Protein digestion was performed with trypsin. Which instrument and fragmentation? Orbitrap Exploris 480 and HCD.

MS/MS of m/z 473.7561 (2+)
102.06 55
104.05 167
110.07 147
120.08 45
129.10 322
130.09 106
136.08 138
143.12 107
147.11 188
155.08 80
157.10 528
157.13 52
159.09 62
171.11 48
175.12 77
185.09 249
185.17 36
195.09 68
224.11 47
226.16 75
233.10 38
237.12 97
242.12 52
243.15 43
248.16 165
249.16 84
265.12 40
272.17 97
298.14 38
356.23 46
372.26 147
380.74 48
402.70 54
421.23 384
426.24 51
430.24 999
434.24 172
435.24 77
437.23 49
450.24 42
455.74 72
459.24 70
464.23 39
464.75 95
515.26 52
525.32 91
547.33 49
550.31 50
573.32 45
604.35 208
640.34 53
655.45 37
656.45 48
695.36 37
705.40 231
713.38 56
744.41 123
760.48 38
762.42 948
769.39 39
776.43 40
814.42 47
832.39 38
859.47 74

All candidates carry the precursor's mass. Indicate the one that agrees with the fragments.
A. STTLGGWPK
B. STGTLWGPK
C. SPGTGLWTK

C, which is SPGTGLWTK.

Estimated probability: 99%
Interpreted peaks: 430.24: y8++, 762.42: y7, 157.10: a2, 421.23: y8-H2O++, 129.10: y1-H2O, 185.09: b2, 705.40: y6, 604.35: y5, 147.11: y1, 434.24: y3, 248.16: y2, 744.41: y7-H2O, 143.12: GL-CO internal, 130.09: y1-NH3, 464.75: parent-H2O++, 155.08: PG internal, 859.47: y8, 159.09: imm(W), 242.12: b3, 426.24: PGTGL internal, 547.33: y4, 171.11: GL internal, 224.11: b3-H2O